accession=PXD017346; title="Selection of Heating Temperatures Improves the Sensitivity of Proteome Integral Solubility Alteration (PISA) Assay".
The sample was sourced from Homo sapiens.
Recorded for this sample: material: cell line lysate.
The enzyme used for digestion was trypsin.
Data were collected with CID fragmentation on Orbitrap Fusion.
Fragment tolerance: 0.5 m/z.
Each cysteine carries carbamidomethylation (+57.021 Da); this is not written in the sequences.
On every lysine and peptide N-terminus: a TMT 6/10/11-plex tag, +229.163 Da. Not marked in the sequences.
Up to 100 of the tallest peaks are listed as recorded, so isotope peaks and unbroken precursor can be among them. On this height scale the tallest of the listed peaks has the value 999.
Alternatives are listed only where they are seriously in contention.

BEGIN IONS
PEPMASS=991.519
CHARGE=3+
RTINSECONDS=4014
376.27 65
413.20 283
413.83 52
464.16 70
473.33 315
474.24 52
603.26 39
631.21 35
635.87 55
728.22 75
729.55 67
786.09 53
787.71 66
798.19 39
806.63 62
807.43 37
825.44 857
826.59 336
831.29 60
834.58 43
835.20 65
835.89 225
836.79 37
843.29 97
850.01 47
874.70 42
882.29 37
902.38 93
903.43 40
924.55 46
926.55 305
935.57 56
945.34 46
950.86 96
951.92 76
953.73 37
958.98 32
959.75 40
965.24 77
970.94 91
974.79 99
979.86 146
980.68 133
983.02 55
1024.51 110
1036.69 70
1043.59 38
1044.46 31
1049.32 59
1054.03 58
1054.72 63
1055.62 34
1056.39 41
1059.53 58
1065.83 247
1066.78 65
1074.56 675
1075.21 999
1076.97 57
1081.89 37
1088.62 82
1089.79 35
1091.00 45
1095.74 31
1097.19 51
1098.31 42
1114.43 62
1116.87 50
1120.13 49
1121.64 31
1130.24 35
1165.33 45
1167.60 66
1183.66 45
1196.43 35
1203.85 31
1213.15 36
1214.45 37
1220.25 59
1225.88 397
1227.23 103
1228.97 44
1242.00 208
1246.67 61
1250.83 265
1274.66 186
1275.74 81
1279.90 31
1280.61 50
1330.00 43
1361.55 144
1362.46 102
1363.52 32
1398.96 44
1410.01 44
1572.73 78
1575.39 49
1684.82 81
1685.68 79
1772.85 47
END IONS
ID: EEDLWGEWSPILSFQTPPSAPK (prob. 99%)
PTMs: only the fixed ones
Formula: C133[13C]8H208N28[15N]2O40
Explained intensity: 48%
Bond coverage: 11 of 21
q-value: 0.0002
Source protein: Interleukin-27 receptor subunit alpha (IL27RA, Q6UWB1)
Species: Homo sapiens
Neutral mass: 2971.535 Da
Order not fixed by the main ion series: E1-D3, L4-W5, G6-E7, P10-L12, S13-F14, P17-A20
Marked peaks:
m/z 825.44: y6
m/z 1074.56: b16++
m/z 826.59: y6 isotope
m/z 473.33: y2
m/z 926.55: y7
m/z 413.20: y6++
m/z 1250.83: b20++
m/z 1065.83: b16-H2O++
m/z 1242.00: b20-H2O++ or b20-NH3++
m/z 1274.66: b8
m/z 1361.55: b9
m/z 1362.46: b9 isotope
m/z 843.29: b12++
m/z 950.86: b14-H2O++
m/z 902.38: b5
m/z 1088.62: b7
m/z 1275.74: b8 isotope
m/z 1684.82: b12
m/z 1685.68: b12 isotope
m/z 376.27: y1
m/z 1054.72: y8
m/z 806.63: y13++
m/z 474.24: y2 isotope
m/z 850.01: y14++
m/z 1183.66: y9-H2O
m/z 903.43: b5 isotope
m/z 603.26: b3
m/z 1089.79: b7 isotope
m/z 1055.62: y8 isotope